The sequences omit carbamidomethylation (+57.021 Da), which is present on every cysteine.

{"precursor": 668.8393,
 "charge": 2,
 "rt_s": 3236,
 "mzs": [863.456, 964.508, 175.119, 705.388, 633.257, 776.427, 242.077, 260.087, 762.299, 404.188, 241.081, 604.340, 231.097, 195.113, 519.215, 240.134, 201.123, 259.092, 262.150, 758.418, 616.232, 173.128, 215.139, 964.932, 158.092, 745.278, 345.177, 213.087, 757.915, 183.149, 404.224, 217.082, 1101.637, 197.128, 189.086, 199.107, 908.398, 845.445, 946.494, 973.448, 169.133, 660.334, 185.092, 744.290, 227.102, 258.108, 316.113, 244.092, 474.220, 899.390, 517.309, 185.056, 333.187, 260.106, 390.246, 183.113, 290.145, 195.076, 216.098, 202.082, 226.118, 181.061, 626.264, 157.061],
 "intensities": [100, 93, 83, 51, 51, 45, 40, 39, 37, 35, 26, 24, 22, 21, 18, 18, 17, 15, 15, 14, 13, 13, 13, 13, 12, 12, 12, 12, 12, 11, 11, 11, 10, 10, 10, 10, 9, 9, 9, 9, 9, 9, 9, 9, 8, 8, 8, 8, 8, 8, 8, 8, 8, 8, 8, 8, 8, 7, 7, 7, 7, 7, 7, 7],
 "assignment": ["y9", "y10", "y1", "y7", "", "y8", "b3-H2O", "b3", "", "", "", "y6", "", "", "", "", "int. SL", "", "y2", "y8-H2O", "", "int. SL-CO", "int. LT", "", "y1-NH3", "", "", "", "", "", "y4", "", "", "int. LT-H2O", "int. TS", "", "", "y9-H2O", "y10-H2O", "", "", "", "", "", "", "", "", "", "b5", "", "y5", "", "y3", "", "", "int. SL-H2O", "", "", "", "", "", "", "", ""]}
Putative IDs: {"GSDLTSATSLAASR": "99%"}
Precursor mass error: +0.8 ppm
Matched intensity: 55%
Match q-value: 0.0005
Protein match: Kv2 voltage-gated potassium channel (O18476)
Residues: 31-44
Neutral mass: 1335.664 Da
Order not shown by the fragments: G1-D3

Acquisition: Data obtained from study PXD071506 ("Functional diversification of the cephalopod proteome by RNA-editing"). The study covers Homo sapiens and Doryteuthis pealeii. enzyme=trypsin. Fragmentation: HCD; instrument: Orbitrap Exploris 480.